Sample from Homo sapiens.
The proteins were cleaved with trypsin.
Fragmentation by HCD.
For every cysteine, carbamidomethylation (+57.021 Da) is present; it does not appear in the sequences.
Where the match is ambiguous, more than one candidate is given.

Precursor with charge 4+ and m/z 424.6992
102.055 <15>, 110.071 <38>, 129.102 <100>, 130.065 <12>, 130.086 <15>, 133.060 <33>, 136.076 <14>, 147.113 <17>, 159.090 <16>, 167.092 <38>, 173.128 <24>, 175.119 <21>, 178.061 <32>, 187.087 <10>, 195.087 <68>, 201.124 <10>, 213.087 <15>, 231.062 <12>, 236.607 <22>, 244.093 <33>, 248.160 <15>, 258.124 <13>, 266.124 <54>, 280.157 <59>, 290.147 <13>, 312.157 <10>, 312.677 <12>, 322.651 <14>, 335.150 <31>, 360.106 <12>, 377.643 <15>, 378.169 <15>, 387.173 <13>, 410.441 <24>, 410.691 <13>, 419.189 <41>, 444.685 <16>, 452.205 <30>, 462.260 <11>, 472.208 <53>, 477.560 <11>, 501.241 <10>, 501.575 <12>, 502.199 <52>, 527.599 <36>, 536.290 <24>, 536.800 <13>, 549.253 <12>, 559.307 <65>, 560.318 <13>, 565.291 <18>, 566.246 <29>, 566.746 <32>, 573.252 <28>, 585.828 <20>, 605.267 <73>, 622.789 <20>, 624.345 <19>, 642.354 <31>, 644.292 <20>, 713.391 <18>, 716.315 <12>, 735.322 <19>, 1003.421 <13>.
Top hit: GHAWLKDDEATHCR
How sure: 99%
Formula: C71H106N24O23S
Calculated monoisotopic mass: 1694.7583 Da
Share of listed intensity explained: 45%
Source protein: RUN and FYVE domain-containing protein 1 (RUFY1, Q96T51)
Position in protein: 636-649
Measured neutral mass: 1694.768 Da
Residues the ladder does not order: none
Peak annotations:
102.055	immonium E
110.071	immonium H
159.090	immonium W
167.092	a2
175.119	y1
195.087	b2
236.607	y3²⁺
266.124	b3
322.651	y5²⁺
335.150	y2
360.106	int. DDE
378.169	y6-H2O²⁺
387.173	y6²⁺
410.441	y13⁴⁺
410.691	y13⁴⁺+i
444.685	y7²⁺
452.205	b4
472.208	y3
477.560	y11³⁺
501.241	y12³⁺
501.575	y12³⁺+i
502.199	y8²⁺
565.291	b5
566.246	y9²⁺
566.746	y9²⁺+i
573.252	y4
622.789	y10²⁺
644.292	y5